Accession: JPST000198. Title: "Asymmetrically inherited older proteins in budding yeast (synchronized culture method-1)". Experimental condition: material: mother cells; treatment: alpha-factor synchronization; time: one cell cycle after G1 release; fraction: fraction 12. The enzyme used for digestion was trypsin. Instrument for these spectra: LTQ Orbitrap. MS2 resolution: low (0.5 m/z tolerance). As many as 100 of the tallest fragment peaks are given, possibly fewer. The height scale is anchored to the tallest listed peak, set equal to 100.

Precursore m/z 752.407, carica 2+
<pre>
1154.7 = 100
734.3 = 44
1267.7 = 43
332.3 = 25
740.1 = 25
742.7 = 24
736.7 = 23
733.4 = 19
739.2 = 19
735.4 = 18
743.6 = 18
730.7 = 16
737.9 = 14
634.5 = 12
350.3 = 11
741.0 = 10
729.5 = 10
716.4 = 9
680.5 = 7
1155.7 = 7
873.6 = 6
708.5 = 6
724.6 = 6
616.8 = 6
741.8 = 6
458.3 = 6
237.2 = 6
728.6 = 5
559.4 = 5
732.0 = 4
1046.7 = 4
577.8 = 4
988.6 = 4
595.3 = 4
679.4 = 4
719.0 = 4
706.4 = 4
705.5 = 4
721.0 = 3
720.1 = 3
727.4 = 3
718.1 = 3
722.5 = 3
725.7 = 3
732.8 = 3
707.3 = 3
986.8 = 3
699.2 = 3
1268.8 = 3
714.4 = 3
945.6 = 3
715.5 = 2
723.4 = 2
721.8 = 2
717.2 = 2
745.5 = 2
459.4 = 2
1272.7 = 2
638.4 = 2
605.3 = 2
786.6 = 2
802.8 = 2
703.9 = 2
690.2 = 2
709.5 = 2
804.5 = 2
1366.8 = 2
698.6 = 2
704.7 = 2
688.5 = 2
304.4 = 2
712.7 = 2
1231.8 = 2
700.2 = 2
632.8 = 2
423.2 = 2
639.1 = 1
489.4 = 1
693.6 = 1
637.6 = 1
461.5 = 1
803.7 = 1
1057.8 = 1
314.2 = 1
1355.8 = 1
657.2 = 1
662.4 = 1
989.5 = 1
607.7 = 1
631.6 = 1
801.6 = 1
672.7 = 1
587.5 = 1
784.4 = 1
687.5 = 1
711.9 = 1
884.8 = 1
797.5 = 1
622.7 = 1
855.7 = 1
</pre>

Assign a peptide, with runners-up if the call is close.
HVIPAIQWTPEGR
Confidence: 99%

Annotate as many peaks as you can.
b2 = 237.2; b3-H2O = 332.3; b3 = 350.3; y4 = 458.3; y4 13C = 459.4; y5 = 559.4; y10 2+ = 577.8; y11 2+ = 634.5; y6-H2O = 727.4; y6 = 745.5; y7 = 873.6; b8 = 945.6; b9 = 1046.7; y10 = 1154.7; y10 13C = 1155.7; y11 = 1267.7; y11 13C = 1268.8; b11 = 1272.7

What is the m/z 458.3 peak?
m/z 458.3 is identified as y4, representing the last 4 residues (PEGR), charge 1+.

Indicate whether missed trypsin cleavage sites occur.
No missed cleavages.

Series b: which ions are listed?
b2, b3, b8, b9 and b11.